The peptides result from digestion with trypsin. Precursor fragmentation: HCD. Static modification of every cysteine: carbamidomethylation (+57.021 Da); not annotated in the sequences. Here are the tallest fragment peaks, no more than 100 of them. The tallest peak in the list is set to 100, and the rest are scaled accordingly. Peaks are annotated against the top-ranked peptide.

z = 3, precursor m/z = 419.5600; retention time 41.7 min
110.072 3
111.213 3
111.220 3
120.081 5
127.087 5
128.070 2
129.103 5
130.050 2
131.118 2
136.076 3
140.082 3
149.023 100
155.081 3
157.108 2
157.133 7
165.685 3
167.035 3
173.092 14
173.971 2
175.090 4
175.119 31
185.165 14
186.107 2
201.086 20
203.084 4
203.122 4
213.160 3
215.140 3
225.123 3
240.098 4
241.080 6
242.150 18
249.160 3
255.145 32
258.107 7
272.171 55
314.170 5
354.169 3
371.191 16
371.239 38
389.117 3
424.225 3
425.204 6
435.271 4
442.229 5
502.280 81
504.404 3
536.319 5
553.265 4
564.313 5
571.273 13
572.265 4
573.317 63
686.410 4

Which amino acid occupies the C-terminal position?
Arginine, symbol R.

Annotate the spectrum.
y1-H2O+ at 157.11; a2+ at 173.09; internal-AM-CO at 175.09; y1+ at 175.12; b2+ at 201.09; internal-AM at 203.08; internal-QE-H2O at 240.10; internal-IQ at 242.15; y2-NH3+ at 255.15; internal-QE at 258.11; y2+ at 272.17; b3+ at 314.17; internal-EIQ at 371.19; y3+ at 371.24; b4-NH3+ at 425.20; b4+ at 442.23; y4+ at 502.28; b5-H2O+ at 553.27; b5+ at 571.27; y5+ at 573.32

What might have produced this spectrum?
- AEIQELAMVPR (confidence 99%)

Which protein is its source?
DNA-directed RNA polymerase II subunit RPB1 (POLR2A, P24928), residues 513 to 523.

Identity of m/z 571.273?
m/z 571.273 = b5+; the first 5 residues (AEIQE), charge 1+.

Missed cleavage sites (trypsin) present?
No missed sites.

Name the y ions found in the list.
y1, y2, y3, y4 and y5.